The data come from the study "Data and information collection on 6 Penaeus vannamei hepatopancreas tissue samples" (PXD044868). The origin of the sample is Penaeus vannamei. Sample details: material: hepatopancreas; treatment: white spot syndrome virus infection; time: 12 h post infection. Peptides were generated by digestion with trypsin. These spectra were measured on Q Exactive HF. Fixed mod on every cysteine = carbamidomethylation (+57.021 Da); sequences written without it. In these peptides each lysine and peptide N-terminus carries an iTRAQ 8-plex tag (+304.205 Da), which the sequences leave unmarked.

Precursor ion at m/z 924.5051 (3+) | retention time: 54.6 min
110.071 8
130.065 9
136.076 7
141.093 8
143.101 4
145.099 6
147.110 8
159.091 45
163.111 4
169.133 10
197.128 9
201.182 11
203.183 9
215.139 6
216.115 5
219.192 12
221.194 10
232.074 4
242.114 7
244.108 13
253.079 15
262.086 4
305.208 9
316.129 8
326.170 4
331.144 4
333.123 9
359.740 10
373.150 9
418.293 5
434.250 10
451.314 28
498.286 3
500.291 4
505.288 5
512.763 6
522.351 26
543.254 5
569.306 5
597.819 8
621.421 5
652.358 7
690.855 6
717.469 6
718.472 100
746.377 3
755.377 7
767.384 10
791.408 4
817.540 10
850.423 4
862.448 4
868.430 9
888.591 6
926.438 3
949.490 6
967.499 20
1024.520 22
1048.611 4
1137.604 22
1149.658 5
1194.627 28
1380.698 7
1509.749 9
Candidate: EAFDTVGLGWEITCAVPVAK, firm, 99%
Mods: only the fixed ones
Formula: C112[13C]14H199N29[15N]2O36S
Calculated mass: 2770.4825 Da
Share of listed intensity explained: 69%
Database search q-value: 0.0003
Interpreted peaks:
- 159.091: W immonium
- 169.133: internal VP-CO
- 197.128: internal VP
- 215.139: internal IT
- 232.074: internal CA
- 244.108: internal GW
- 262.086: internal TC
- 316.129: internal WE
- 331.144: internal CAV
- 333.123: internal TCA
- 359.740: y4^2+
- 373.150: internal GWE
- 434.250: b1
- 451.314: y1
- 505.288: b2
- 522.351: y2
- 621.421: y3
- 652.358: b3
- 718.472: y4
- 767.384: b4
- 817.540: y5
- 850.423: b5-H2O
- 868.430: b5
- 949.490: b6-H2O
- 967.499: b6
- 1024.520: b7
- 1048.611: y7
- 1137.604: b8
- 1149.658: y8
- 1194.627: b9
- 1380.698: b10
- 1509.749: b11